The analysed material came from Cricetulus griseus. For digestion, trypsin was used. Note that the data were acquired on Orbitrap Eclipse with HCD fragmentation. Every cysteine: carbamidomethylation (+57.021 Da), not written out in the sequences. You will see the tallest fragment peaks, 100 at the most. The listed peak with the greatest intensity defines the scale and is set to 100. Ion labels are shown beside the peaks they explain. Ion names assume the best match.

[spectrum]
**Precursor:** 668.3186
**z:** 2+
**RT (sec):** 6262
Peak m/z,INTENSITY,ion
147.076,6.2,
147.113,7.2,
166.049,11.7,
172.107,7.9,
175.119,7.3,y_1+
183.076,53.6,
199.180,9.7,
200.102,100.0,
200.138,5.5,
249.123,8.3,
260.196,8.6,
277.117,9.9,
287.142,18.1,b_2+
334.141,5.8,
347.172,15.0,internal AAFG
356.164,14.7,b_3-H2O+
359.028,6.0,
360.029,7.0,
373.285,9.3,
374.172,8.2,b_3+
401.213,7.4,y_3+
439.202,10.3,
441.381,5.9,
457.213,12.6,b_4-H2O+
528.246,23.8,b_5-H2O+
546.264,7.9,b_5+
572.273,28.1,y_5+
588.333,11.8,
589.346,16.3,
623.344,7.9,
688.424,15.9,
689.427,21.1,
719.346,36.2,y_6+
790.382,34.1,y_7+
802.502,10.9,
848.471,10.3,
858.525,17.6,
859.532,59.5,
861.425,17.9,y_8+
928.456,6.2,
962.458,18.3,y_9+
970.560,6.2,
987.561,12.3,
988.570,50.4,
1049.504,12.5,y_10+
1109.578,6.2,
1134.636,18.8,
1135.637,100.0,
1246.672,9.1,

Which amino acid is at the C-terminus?
R (arginine).

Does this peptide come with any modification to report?
Yes, it carries acetylation on the N-terminus.

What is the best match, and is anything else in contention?
1. [Acetyl]-MLSTAAFGNPER (99%)